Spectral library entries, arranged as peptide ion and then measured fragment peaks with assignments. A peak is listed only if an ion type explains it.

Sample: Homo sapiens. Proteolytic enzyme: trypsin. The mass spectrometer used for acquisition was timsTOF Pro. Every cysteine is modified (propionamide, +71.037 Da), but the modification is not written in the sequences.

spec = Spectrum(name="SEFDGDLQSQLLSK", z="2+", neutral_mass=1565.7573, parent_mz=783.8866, mz=[234.147, 329.180, 347.231, 364.152, 435.154, 442.268, 460.311, 479.177, 588.375, 633.220, 651.227, 666.845, 675.405, 675.851, 740.369, 775.375, 803.463, 874.354, 916.552, 1031.576, 1088.594, 1089.443, 1203.615, 1220.546, 1333.616, 1350.688], ab=[8, 8, 27, 14, 16, 10, 20, 18, 33, 12, 31, 9, 100, 67, 8, 28, 90, 10, 68, 29, 64, 8, 42, 11, 8, 33], ann=["y2", "internal LQS", "y3", "b3", "internal FDGD", "internal SQLL", "y4", "b4", "y5", "b6-H2O", "b6", "y12-H2O++", "y6", "y12++", "y13++", "precursor-NH3++", "y7", "b8-H2O", "y8", "y9", "y10", "b10-H2O", "y11", "b11", "b12", "y12"])
Confidence: high, 99%

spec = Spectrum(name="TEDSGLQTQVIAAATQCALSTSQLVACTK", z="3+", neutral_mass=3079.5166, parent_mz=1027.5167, mz=[422.207, 472.163, 493.246, 592.316, 603.263, 611.339, 705.394, 713.311, 731.321, 815.354, 832.371, 833.451, 920.488, 1021.536, 1059.492, 1060.492, 1108.568, 1172.589, 1221.657, 1243.606, 1292.689, 1314.639, 1385.684], ab=[30, 7, 100, 32, 13, 9, 27, 9, 29, 8, 9, 6, 50, 28, 13, 14, 48, 24, 20, 14, 13, 6, 15], ann=["y3", "b5-H2O", "y4", "y5", "b6", "y11++", "y6", "b7-H2O", "b7", "b8-NH3", "b8", "y7", "y8", "y9", "b10", "b10 isotope", "y10", "b11", "y11", "b12", "y12", "b13", "b14"])
Confidence: high, 99%

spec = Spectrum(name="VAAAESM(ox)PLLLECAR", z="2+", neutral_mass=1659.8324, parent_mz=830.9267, mz=[242.151, 313.187, 511.257, 529.269, 549.245, 658.286, 662.325, 676.291, 775.414, 822.441, 985.552], ab=[46, 57, 64, 25, 37, 44, 89, 39, 69, 61, 100], ann=["b3", "b4", "b6-H2O", "b6", "y4", "b7-H2O", "y5", "b7", "y6", "b9-CH4SO", "y8"])
Confidence: high, 99%